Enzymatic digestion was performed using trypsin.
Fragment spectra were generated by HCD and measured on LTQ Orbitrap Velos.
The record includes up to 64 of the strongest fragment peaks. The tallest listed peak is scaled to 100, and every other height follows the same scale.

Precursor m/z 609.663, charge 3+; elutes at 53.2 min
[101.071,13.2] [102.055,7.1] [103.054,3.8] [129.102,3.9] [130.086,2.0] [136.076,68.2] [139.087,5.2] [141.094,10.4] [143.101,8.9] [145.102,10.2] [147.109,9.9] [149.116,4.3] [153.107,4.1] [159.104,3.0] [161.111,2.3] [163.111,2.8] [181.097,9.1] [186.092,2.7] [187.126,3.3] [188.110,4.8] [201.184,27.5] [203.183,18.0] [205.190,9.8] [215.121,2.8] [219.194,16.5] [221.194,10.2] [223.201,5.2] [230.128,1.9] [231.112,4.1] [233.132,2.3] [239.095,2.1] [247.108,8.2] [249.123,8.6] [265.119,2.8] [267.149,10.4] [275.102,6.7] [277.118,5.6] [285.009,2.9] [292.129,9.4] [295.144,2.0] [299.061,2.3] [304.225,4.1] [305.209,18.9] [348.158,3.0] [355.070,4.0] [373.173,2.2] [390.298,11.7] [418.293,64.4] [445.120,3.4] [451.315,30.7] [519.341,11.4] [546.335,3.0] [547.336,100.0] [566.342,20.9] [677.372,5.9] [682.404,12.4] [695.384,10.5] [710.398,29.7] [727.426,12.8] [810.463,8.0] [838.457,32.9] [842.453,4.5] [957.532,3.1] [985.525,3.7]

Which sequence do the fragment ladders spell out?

The precursor has m/z 609.663 and charge 3+, which gives a neutral mass of 1825.967 Da.

The y-ion series, read from the C-terminus, with a start of 19.018 (water plus a proton):
y1 451.315: +432.297 = K(+304.21)
y2 566.342: +115.027 = D
y3 695.384: +129.042 = E
y4 842.453: +147.069 = F
Whole peptide (MH+) minus the last y ion: 984.52 = an open gap

Take a proton (1.007) as the start and read the b series from the N-terminus:
b1 418.293: +417.286 = L/I with the terminal +304.21
b2 547.336: +129.043 = E
b3 710.398: +163.062 = Y
b4 838.457: +128.059 = Q
b5 985.525: +147.068 = F

The assignment is (+304.21)-IEYQFFEDK(+304.21), and calculation gives its mass as 1825.971 Da. Note that the steps do not separate L from I.

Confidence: high, 99%
Explained peaks: 101.071 -> imm(Q), 102.055 -> imm(E), 136.076 -> imm(Y), 249.123 -> int FE-CO, 267.149 -> int FF-CO, 277.118 -> int FE, 292.129 -> int YQ, 295.144 -> int FF, 305.209 -> intact tag, 390.298 -> a1, 418.293 -> b1, 451.315 -> y1, 519.341 -> a2, 547.336 -> b2, 566.342 -> y2, 677.372 -> y3-H2O, 682.404 -> a3, 695.384 -> y3, 710.398 -> b3, 810.463 -> a4, 838.457 -> b4, 842.453 -> y4, 957.532 -> a5, 985.525 -> b5